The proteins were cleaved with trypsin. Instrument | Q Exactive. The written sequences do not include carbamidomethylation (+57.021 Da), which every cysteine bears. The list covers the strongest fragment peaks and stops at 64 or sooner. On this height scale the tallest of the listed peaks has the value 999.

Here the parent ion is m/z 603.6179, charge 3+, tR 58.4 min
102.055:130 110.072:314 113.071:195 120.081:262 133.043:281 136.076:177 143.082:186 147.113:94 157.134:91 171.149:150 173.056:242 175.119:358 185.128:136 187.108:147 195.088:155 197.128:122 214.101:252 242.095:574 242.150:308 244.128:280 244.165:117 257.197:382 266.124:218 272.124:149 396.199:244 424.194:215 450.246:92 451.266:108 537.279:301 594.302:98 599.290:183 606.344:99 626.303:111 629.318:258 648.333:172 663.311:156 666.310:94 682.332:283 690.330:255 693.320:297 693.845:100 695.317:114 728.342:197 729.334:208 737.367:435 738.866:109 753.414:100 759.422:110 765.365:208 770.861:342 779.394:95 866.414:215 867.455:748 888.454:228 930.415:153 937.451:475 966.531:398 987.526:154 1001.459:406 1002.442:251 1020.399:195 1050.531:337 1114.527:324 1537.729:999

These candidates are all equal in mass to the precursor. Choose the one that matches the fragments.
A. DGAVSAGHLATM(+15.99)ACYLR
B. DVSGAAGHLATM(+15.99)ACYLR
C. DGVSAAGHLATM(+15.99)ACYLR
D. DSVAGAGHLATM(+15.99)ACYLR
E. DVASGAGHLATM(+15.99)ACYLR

Option C, DGVSAAGHLATM(+15.99)ACYLR.

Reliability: 99%
Labelled peaks: [(110.072, "imm H"), (133.043, "imm C(cam)"), (136.076, "imm Y"), (173.056, "b2"), (175.119, "y1"), (244.128, "a3"), (266.124, "internal AGH"), (272.124, "b3"), (451.266, "y3"), (594.302, "y10-CH4SO^2"), (626.303, "y10^2"), (682.332, "y5"), (690.330, "y12^2"), (695.317, "b8"), (866.414, "y7-CH4SO"), (930.415, "y7"), (937.451, "y8-CH4SO"), (1001.459, "y8"), (1114.527, "y9"), (1537.729, "y14")]